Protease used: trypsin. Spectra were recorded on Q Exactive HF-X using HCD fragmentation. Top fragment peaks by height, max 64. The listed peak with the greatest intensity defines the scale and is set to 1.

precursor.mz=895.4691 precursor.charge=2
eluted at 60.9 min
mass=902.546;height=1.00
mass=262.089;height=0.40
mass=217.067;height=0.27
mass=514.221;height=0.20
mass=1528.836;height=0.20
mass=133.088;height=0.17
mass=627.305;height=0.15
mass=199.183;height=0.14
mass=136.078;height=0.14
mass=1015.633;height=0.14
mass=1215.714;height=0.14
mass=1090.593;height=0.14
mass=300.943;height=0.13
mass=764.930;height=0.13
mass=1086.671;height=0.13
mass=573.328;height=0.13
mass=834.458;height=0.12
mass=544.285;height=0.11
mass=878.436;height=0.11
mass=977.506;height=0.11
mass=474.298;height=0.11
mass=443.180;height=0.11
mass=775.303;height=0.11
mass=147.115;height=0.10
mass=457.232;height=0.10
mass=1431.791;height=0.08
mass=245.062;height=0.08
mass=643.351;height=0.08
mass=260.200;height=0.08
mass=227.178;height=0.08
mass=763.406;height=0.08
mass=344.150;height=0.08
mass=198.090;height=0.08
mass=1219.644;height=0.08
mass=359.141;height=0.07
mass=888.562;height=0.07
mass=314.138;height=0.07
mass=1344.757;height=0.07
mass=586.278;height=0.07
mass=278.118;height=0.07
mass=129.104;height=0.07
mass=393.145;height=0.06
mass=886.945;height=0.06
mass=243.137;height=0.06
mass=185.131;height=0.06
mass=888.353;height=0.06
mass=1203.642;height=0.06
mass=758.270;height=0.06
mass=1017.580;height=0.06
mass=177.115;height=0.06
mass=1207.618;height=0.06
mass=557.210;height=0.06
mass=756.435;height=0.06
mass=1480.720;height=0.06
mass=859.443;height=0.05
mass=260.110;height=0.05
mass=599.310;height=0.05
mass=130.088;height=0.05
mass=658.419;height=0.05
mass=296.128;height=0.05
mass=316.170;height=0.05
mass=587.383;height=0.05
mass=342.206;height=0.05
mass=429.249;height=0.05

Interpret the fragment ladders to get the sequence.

The precursor m/z of 895.4691 at charge 2+ translates to a neutral mass of 1788.924 Da.

In the y series, reading runs from the C-terminus and begins at water plus a proton (19.018):
y1 147.115: +128.097 = K
y2 260.200: +113.085 = L/I
y4 474.298: +214.098 = a gap that may be D + V (this step gives no order)
y5 587.383: +113.085 = L/I
y6 658.419: +71.036 = A
y8 902.546: +244.127 = a gap that may be F + P, or L/I + M (this step gives no order)
y9 1015.633: +113.087 = L/I
y10 1086.671: +71.038 = A
y11 1215.714: +129.043 = E
y12 1344.757: +129.043 = E
y13 1431.791: +87.034 = S
y14 1528.836: +97.045 = P
End of the y ladder to MH+: 261.09 = a gap that may be C(+57.02) + T, or F + N, or M(+15.99) + N (this step gives no order)

b series | from N-terminus | start H+ (1.007):
b2 262.089: +261.082 = a gap that may be C(+57.02) + T, or M(+15.99) + N (this step gives no order)
b3 359.141: +97.052 = P
b? 775.303: +416.162 = a gap, not read here

Result: [261.082]PSEEAL[244.127]AL[214.098]LK, incomplete where a mass is shown. L stands for leucine or isoleucine, which have the same mass.

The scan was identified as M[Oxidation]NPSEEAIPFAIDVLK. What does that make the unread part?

Gap 261.082 -> M[Oxidation]N (261.078)
Gap 244.127 -> PF (244.121)
Gap 214.098 -> DV (214.095)
Whole peptide: calculated 1788.897 Da, measured 1788.924.

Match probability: 0.99
Peaks accounted for: {"y1-H2O": 129.104, "y1-NH3": 130.088, "y1": 147.115, "int(AI)": 185.131, "b2-CH4SO": 198.090, "b2-NH3": 245.062, "y2": 260.200, "b2": 262.089, "int(PSE-H2O)": 296.128, "int(PSE)": 314.138, "int(PFA)": 316.170, "b3": 359.141, "int(PSEE)": 443.180, "y4": 474.298, "int(PSEEA)": 514.221, "int(PFAID)": 544.285, "b5-H2O": 557.210, "y5": 587.383, "int(PSEEAI)": 627.305, "int(PFAIDV)": 643.351, "y6": 658.419, "b7-NH3": 758.270, "y14++": 764.930, "b7": 775.303, "y8": 902.546, "y9": 1015.633, "y10": 1086.671, "y11": 1215.714, "y12": 1344.757, "y13": 1431.791, "y14": 1528.836}